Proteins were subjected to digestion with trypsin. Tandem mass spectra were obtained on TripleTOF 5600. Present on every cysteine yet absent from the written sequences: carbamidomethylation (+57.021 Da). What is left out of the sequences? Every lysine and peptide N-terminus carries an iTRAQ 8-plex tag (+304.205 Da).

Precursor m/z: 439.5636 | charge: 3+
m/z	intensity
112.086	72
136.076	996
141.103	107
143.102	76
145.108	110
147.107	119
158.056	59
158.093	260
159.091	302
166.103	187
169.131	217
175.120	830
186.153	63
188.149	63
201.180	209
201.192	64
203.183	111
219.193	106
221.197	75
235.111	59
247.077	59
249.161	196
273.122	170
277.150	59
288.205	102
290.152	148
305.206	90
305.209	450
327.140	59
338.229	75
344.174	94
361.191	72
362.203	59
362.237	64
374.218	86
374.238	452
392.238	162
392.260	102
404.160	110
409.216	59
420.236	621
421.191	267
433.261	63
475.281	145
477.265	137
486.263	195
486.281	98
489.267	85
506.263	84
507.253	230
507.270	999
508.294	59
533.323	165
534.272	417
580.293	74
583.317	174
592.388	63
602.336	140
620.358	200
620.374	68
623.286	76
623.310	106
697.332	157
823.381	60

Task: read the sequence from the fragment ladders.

With m/z 439.5636 and charge 3+, the precursor has a neutral mass of 1315.669 Da.

y ions: C-terminus first, starting mass water plus a proton (19.018):
y1 175.120: +156.102 = R
y3 421.191: +246.071 = a gap that fits D + M (order open)
y4 534.272: +113.081 = L/I
y5 697.332: +163.060 = Y
From the last y ion to the intact peptide (MH+): 619.34 = a gap that fits E + W, after taking off the terminal +304.21 (order open)

b ions, from the N-terminus, starting at a proton (1.007):
b1 392.238: +391.231 = S with the terminal +304.21
b2 507.270: +115.032 = D
b3 620.358: +113.088 = L/I

The steps fix SDLYL[gap 246.071]R, where a mass stands for residues that they leave open. Read L as L or I.

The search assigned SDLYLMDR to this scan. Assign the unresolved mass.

The gap of 246.071 is MD, calculated 246.067.
Peptide mass: 1315.675 Da (calculated).

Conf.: 99%
Annotation:
- Imm-R-NH3, 112.09
- Imm-Y, 136.08
- y1-NH3, 158.09
- y1, 175.12
- int MD, 247.08
- y2-NH3, 273.12
- b1, 392.24
- y3-NH3, 404.16
- y3, 421.19
- b2-H2O, 489.27
- b2, 507.27
- y4, 534.27
- b3-H2O, 602.34
- b3, 620.36
- y5, 697.33